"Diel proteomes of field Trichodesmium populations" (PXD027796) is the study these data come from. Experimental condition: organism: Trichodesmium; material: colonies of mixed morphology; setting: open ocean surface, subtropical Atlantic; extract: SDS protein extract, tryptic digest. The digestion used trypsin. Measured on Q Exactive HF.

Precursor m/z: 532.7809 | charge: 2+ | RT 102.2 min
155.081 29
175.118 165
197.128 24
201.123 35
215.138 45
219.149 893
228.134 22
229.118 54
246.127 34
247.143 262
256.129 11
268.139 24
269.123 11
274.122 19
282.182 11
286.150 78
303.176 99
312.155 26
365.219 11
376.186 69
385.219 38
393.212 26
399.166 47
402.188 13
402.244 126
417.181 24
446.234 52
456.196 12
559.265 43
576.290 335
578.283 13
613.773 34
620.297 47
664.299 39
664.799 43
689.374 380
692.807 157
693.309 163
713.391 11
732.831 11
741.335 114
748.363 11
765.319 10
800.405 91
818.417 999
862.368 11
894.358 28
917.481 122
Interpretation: FVELC[Propionamide]VQR
Reliability: good
Monoisotopic mass: 1063.5485 Da
Intensity explained: 80%
Cleavages seen: 7 of 7
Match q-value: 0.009
Measured neutral mass: 1063.547 Da
Marked peaks: 175.12 -> y1 | 303.18 -> y2 | 402.24 -> y3 | 576.29 -> y4 | 689.37 -> y5 | 818.42 -> y6 | 917.48 -> y7 | 247.14 -> b2 | 376.19 -> b3 | 286.15 -> y2-NH3 | 385.22 -> y3-NH3 | 559.27 -> y4-NH3 | 800.41 -> y6-H2O | 219.15 -> a2 | 201.12 -> internal-VE-CO | 228.13 -> internal-VQ | 229.12 -> internal-VE | 246.13 -> internal-C[Propionamide]V-CO | 274.12 -> internal-C[Propionamide]V | 399.17 -> internal-ELC[Propionamide]-H2O | 417.18 -> internal-ELC[Propionamide]